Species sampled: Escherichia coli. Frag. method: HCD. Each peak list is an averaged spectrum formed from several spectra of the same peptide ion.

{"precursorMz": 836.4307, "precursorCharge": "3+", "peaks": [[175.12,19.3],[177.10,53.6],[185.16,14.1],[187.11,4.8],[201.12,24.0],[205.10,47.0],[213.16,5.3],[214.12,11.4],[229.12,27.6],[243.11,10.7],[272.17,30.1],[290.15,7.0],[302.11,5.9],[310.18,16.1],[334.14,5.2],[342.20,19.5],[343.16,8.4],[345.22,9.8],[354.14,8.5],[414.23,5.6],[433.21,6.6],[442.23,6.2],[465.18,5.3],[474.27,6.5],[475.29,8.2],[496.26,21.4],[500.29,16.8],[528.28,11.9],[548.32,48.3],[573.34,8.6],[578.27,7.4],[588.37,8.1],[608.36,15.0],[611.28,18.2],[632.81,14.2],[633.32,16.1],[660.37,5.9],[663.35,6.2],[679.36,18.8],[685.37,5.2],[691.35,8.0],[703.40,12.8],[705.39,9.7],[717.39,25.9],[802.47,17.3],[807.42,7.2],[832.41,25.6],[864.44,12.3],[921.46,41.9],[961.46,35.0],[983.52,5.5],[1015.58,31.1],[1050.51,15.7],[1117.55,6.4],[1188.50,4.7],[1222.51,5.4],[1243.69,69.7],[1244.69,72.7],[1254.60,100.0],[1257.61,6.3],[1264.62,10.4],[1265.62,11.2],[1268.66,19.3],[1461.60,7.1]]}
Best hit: PELTEEFIKRFGVEDGSVEGLR
Match confidence: high, 90%
PTMs: none; Explained intensity: 18%
Fragment annotation:
  175.12 y1
  345.22 y3
  474.27 y4
  573.34 y5
  660.37 y6
  717.39 y7
  832.41 y8
  961.46 y9
  1117.55 y11
  1264.62 y12
  632.81 y12²⁺
  433.21 internal FGVE
  633.32 y12²⁺ iso1
  1265.62 y12 iso1